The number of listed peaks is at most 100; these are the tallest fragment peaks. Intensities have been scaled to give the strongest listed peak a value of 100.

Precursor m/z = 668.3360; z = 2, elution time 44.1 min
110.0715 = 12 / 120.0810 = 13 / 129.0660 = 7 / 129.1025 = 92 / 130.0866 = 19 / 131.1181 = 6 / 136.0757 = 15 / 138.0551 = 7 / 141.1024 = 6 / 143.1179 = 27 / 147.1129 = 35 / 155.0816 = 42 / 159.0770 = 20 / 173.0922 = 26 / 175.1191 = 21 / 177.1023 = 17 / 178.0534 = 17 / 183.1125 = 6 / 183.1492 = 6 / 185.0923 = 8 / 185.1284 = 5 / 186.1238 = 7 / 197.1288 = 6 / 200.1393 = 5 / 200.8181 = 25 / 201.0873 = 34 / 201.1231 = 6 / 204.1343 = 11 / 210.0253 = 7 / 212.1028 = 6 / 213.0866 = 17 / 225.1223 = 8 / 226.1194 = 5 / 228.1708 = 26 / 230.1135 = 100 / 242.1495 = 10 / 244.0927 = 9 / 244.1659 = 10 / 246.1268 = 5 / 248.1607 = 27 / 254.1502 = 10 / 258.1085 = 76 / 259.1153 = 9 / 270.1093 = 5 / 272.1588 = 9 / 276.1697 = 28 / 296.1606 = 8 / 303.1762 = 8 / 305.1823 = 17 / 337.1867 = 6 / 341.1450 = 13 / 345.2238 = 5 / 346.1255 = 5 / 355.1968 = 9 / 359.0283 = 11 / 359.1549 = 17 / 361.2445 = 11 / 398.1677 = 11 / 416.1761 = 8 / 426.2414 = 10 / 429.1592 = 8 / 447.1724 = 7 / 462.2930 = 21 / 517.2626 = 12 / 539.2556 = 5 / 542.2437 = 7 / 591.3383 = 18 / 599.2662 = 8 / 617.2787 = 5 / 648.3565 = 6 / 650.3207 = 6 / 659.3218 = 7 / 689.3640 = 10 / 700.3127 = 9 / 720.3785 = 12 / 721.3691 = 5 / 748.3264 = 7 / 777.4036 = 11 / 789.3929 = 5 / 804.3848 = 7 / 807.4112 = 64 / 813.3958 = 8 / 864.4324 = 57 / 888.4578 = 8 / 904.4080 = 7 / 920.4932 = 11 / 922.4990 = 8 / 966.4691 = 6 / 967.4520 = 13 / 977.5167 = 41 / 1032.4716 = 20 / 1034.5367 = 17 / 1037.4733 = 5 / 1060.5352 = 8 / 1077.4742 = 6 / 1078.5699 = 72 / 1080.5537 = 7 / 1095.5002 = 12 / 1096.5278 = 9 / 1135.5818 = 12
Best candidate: [Carbamidomethyl]-AETGISEETLTK (moderate); AE[Carbamidomethyl]TGISEETLTK (very weak)
The doubt is over which residue is modified.
Interpreted peaks for the first candidate: [(129.0660, "b(1)"), (129.1025, "y(1)-18"), (130.0866, "y(1)-17"), (147.1129, "y(1)"), (230.1135, "a(2)"), (248.1607, "y(2)"), (254.1502, "int. TGI-18"), (258.1085, "b(2)"), (272.1588, "int. TGI"), (341.1450, "b(3)-18"), (346.1255, "int. SEE"), (359.1549, "b(3)"), (361.2445, "y(3)"), (398.1677, "b(4)-18"), (416.1761, "b(4)"), (447.1724, "int. SEET"), (462.2930, "y(4)"), (591.3383, "y(5)"), (720.3785, "y(6)"), (789.3929, "y(7)-18"), (807.4112, "y(7)"), (920.4932, "y(8)"), (977.5167, "y(9)"), (1078.5699, "y(10)")]

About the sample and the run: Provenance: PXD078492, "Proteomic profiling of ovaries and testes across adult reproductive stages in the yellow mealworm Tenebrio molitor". Sample organism: Tenebrio molitor. The peptides come from proteins digested with trypsin. Acquisition details: instrument Q Exactive HF, fragmentation HCD.